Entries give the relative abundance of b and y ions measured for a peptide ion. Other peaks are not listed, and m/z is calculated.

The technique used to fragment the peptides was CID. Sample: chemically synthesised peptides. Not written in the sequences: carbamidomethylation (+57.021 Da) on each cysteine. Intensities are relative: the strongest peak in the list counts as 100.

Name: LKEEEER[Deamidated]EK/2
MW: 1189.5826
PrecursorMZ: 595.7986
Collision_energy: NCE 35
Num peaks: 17
242.186 27 b2
276.155 32 y2
371.229 14 b3
410.688 1 y6(2+)
433.241 10 y3
475.209 2 y7(2+)
500.271 12 b4
522.746 3 b8(2+)
539.257 43 y8(2+)
562.283 15 y4
629.314 16 b5
691.326 18 y5
758.357 13 b6
820.368 31 y6
915.442 5 b7
949.411 100 y7
1044.484 8 b8

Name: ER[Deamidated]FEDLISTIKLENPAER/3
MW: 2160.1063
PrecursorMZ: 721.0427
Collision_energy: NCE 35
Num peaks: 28
287.135 2 b2
358.172 2 y6(2+)
434.203 1 b3
472.251 11 y4
478.762 2 y8(2+)
496.240 3 b8(2+)
535.304 6 y9(2+)
546.764 1 b9(2+)
563.246 2 b4
586.294 15 y5
629.344 43 y11(2+)
667.354 2 b11(2+)
685.886 33 y12(2+)
715.337 3 y6
742.428 18 y13(2+)
791.357 2 b6
799.941 21 y14(2+)
828.421 4 y7
845.438 6 b14(2+)
864.462 24 y15(2+)
904.441 1 b7
929.483 5 b16(2+)
937.997 100 y16(2+)
956.516 3 y8
994.005 2 b17(2+)
1016.539 2 y17(2+)
1092.521 1 b9
1170.648 3 y10

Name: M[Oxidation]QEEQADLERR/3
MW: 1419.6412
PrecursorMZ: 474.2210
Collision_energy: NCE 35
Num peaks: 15
166.114 8 y2(2+)
175.119 1 y1
276.101 7 b2
287.177 20 y4(2+)
331.220 3 y2
344.690 3 y5(2+)
380.209 11 y6(2+)
405.144 3 b3
444.238 11 y7(2+)
508.760 66 y8(2+)
534.186 1 b4
573.347 100 y4
637.310 14 y10(2+)
848.309 2 b7
1090.436 2 b9

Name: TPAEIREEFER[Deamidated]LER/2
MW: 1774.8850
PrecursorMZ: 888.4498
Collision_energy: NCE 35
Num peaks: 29
270.145 7 b3
304.162 9 y2
399.187 37 b4
417.246 37 y3
490.246 4 y7(2+)
512.271 47 b5
554.767 9 y8(2+)
574.331 27 y4
632.818 3 y9(2+)
668.373 81 b6
689.360 76 y10(2+)
703.373 3 y5
736.873 62 b12(2+)
753.881 17 y11(2+)
789.400 100 y12(2+)
797.415 4 b7
801.394 13 b13(2+)
837.926 12 y13(2+)
850.442 47 y6
979.484 41 y7
1073.526 10 b9
1108.527 53 y8
1202.569 1 b10
1264.628 4 y9
1359.654 9 b11
1377.712 2 y10
1472.738 10 b12
1577.792 6 y12
1601.781 54 b13

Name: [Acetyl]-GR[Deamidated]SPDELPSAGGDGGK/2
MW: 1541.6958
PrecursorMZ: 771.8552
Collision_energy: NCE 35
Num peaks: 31
257.124 5 b2
261.156 2 y3
344.156 14 b3
376.183 2 y4
429.719 2 y10(2+)
433.204 3 y5
490.226 20 y6
491.727 1 b9(2+)
556.236 4 b5
561.263 9 y7
600.281 9 y13(2+)
641.781 4 b13(2+)
643.797 8 y14(2+)
648.295 3 y8
685.279 21 b6
698.802 4 b15(2+)
722.339 4 y15(2+)
745.348 100 y9
798.363 38 b7
858.432 24 y10
895.416 3 b8
982.448 2 b9
987.474 3 y11
1053.485 7 b10
1110.506 4 b11
1167.528 2 b12
1199.554 32 y13
1282.555 2 b13
1286.586 9 y14
1339.576 3 b14
1396.598 4 b15

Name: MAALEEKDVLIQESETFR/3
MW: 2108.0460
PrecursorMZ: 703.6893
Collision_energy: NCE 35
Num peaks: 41
203.085 2 b2
274.122 7 b3
322.187 12 y2
384.680 2 y6(2+)
387.206 7 b4
423.235 24 y3
444.710 1 b8(2+)
448.709 26 y7(2+)
494.244 7 b9(2+)
505.251 33 y8(2+)
516.249 8 b5
550.786 44 b10(2+)
552.278 30 y4
561.793 8 y9(2+)
607.328 78 b11(2+)
611.327 8 y10(2+)
639.310 75 y5
645.291 12 b6
668.841 5 y11(2+)
671.358 87 b12(2+)
732.888 4 y12(2+)
735.879 70 b13(2+)
768.352 76 y6
773.386 6 b7
779.395 32 b14(2+)
797.410 16 y13(2+)
843.916 10 b15(2+)
861.931 34 y14(2+)
888.413 5 b8
894.440 25 b16(2+)
896.411 100 y7
918.473 18 y15(2+)
953.991 31 y16(2+)
967.974 14 b17(2+)
987.482 27 b9
989.510 11 y17(2+)
1009.495 21 y8
1100.566 61 b10
1122.579 3 y9
1213.650 37 b11
1341.708 1 b12

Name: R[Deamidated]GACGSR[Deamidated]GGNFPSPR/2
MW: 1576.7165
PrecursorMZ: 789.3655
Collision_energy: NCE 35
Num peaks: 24
272.172 16 y2
286.151 2 b3
359.204 6 y3
446.182 2 b4
456.257 100 y4
590.235 1 b6
603.325 41 y5
646.794 18 y12(2+)
682.312 9 y13(2+)
702.310 6 b14(2+)
710.823 22 y14(2+)
717.368 8 y6
747.320 3 b7
774.389 17 y7
831.411 69 y8
975.406 5 b10
988.496 16 y9
1075.528 8 y10
1122.474 13 b11
1132.549 19 y11
1292.580 5 y12
1306.559 3 b13
1363.617 1 y13
1420.639 1 y14

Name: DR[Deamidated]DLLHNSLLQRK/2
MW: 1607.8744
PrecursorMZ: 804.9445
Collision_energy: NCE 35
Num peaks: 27
273.119 1 b2
303.214 4 y2
376.190 3 b6(2+)
388.146 7 b3
431.272 6 y3
498.291 4 y8(2+)
501.230 4 b4
544.357 7 y4
554.833 4 y9(2+)
611.375 52 y10(2+)
614.314 3 b5
657.441 6 y5
668.888 100 y11(2+)
731.892 22 b12(2+)
744.473 10 y6
747.431 60 y12(2+)
751.373 11 b6
858.516 19 y7
865.416 4 b7
952.448 2 b8
995.574 25 y8
1065.532 2 b9
1108.659 9 y9
1178.616 5 b10
1221.743 7 y10
1306.675 2 b11
1336.770 8 y11

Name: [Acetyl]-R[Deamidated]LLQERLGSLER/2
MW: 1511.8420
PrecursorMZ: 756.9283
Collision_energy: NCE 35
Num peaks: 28
304.162 7 y2
313.187 20 b2
415.746 66 y7(2+)
417.246 7 y3
426.271 6 b3
480.267 5 y8(2+)
504.278 18 y4
505.293 7 b8(2+)
544.296 17 y9(2+)
554.330 3 b4
561.299 44 y5
600.838 39 y10(2+)
605.351 4 b10(2+)
657.380 100 y11(2+)
669.872 16 b11(2+)
674.383 57 y6
683.372 19 b5
830.484 40 y7
839.473 19 b6
952.557 13 b7
959.527 4 y8
1009.579 16 b8
1087.585 2 y9
1096.611 8 b9
1200.670 9 y10
1209.695 14 b10
1313.754 7 y11
1338.738 76 b11

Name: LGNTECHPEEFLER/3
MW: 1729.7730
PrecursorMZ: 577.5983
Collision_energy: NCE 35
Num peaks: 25
171.113 2 b2
175.119 3 y1
285.156 4 b3
304.162 1 y2
386.203 4 b4
406.671 2 b7(2+)
411.703 1 y6(2+)
417.246 2 y3
460.230 22 y7(2+)
515.246 52 b5
519.719 3 b9(2+)
528.759 5 y8(2+)
564.314 7 y4
608.774 30 y9(2+)
673.296 28 y10(2+)
675.277 1 b6
693.357 3 y5
714.317 2 b12(2+)
723.820 37 y11(2+)
778.838 2 b13(2+)
780.841 86 y12(2+)
809.352 100 y13(2+)
812.336 7 b7
822.399 1 y6
919.452 7 y7

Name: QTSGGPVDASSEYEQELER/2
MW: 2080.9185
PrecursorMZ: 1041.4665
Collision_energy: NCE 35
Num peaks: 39
304.162 4 y2
417.246 17 y3
431.188 3 b5
528.241 3 b6
546.288 25 y4
591.767 10 y9(2+)
627.310 7 b7
635.283 2 y10(2+)
670.802 2 y11(2+)
674.347 38 y5
742.337 16 b8
777.850 8 y13(2+)
803.389 49 y6
813.374 4 b9
826.376 36 y14(2+)
854.887 8 y15(2+)
883.397 45 y16(2+)
900.406 3 b10
926.913 62 y17(2+)
966.453 72 y7
977.437 13 y18(2+)
987.438 4 b11
1095.495 27 y8
1116.480 9 b12
1182.527 80 y9
1269.559 96 y10
1279.544 4 b13
1340.596 86 y11
1408.586 5 b14
1455.623 100 y12
1536.645 4 b15
1554.692 2 y13
1651.745 15 y14
1665.688 3 b16
1708.766 6 y15
1765.787 6 y16
1778.771 2 b17
1852.820 4 y17
1907.814 3 b18

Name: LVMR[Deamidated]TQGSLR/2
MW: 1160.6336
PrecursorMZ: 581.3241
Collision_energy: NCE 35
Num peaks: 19
175.119 2 y1
213.160 10 b2
288.203 5 y2
344.200 4 b3
375.235 7 y3
409.728 1 y7(2+)
432.257 22 y4
475.248 78 y8(2+)
501.285 6 b4
524.782 4 y9(2+)
560.315 100 y5
602.333 2 b5
661.363 45 y6
730.392 5 b6
787.413 2 b7
818.448 13 y7
874.445 2 b8
949.488 25 y8
987.529 3 b9

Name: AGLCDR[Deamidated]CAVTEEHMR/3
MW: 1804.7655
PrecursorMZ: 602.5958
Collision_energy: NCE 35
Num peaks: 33
175.119 1 y1
222.113 1 y3(2+)
242.150 7 b3
286.634 2 y4(2+)
306.159 4 y2
351.155 2 y5(2+)
402.181 24 b4
417.665 3 b7(2+)
443.218 7 y3
451.213 7 y7(2+)
453.184 3 b8(2+)
486.732 7 y8(2+)
502.718 2 b9(2+)
517.208 11 b5
553.242 5 b10(2+)
566.747 40 y9(2+)
572.261 15 y4
645.290 15 y10(2+)
674.293 2 b6
701.304 12 y5
702.803 38 y11(2+)
750.814 7 b13(2+)
782.819 100 y12(2+)
802.351 33 y6
816.334 3 b14(2+)
834.323 2 b7
839.361 12 y13(2+)
867.871 6 y14(2+)
901.420 5 y7
905.360 7 b8
972.457 2 y8
1004.429 3 b9
1132.487 2 y9